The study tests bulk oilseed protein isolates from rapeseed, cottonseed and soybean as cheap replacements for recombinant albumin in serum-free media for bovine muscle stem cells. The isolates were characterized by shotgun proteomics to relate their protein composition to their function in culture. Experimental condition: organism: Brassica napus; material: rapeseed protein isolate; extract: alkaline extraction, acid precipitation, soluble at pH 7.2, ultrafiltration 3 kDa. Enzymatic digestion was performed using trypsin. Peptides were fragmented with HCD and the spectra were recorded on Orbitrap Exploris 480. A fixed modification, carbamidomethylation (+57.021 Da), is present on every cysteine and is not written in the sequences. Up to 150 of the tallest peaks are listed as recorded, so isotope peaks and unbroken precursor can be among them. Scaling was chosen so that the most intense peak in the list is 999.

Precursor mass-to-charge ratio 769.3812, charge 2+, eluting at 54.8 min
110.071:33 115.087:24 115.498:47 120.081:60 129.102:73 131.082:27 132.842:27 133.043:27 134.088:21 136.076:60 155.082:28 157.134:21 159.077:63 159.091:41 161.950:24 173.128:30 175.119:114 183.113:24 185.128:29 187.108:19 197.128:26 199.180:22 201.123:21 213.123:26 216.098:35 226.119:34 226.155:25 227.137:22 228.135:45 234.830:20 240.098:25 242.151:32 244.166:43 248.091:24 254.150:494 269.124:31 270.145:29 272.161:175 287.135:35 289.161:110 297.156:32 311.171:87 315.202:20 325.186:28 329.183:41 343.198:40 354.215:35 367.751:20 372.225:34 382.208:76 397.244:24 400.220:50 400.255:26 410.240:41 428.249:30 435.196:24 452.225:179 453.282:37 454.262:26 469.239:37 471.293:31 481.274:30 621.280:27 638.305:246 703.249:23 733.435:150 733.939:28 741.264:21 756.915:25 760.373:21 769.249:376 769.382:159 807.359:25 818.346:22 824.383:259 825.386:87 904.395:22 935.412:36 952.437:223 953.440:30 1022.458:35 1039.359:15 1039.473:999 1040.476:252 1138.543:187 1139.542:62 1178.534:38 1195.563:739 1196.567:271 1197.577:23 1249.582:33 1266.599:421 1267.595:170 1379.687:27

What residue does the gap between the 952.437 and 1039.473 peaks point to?
Here the gap is 87.036, a match for serine (S) with its residue mass of 87.032.

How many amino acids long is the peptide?
Length: 13 residues.

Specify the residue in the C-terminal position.
R, that is, arginine.

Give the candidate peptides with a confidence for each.
1) ASLAGVSQWWYNR, high

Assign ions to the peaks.
  131.082 a2
  136.076 imm Y
  157.134 LA-CO internal
  159.077 b2
  159.091 imm W
  173.128 SL-CO internal
  175.119 y1
  183.113 SL-H2O internal
  185.128 LA internal
  187.108 VS internal
  201.123 SL internal
  216.098 SQ internal
  228.135 AGV internal
  242.151 LAG internal
  244.166 a3
  254.150 b3-H2O
  272.161 b3
  289.161 y2
  315.202 a4
  325.186 b4-H2O
  329.183 SLAG internal
  343.198 b4
  372.225 a5
  382.208 b5-H2O
  400.220 b5
  435.196 y3-NH3
  452.225 y3
  481.274 b6-H2O
  621.280 y4-NH3
  638.305 y4
  760.373 parent-H2O 2+
  769.382 parent 2+
  807.359 y5-NH3
  824.383 y5
  825.386 y5 isotope
  935.412 y6-NH3
  952.437 y6
  953.440 y6 isotope
  1039.473 y7
  1040.476 y7 isotope
  1138.543 y8
  1139.542 y8 isotope
  1178.534 y9-NH3
  1195.563 y9
  1196.567 y9 isotope
  1197.577 y9 2nd isotope
  1266.599 y10
  1267.595 y10 isotope
  1379.687 y11